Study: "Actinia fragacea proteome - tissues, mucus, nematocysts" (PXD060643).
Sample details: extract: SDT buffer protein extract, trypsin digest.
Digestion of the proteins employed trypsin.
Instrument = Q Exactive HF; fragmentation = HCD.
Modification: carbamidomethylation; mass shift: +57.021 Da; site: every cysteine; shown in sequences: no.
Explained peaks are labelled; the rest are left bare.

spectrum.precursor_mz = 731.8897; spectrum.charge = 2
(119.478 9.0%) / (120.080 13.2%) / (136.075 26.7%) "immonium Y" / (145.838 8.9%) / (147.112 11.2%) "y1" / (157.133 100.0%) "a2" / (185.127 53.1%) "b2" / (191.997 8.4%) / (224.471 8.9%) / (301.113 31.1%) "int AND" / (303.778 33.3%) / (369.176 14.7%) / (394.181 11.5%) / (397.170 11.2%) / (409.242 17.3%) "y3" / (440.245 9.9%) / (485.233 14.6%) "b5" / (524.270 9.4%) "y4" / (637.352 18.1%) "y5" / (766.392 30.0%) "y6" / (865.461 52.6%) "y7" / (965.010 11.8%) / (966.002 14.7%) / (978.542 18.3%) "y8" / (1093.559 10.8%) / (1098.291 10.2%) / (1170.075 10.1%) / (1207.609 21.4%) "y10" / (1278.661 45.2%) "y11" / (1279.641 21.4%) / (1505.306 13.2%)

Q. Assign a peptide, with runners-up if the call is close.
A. AIANDIVELDYVK
ID confidence: 0.99

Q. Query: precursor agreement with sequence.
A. Theory gives m/z 731.8930; the error is then -4.6 ppm.

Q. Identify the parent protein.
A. Uncharacterized protein LOC116290932 (LOC116290932, A0A6P8HBW4, Actinia tenebrosa), residues 228 to 240.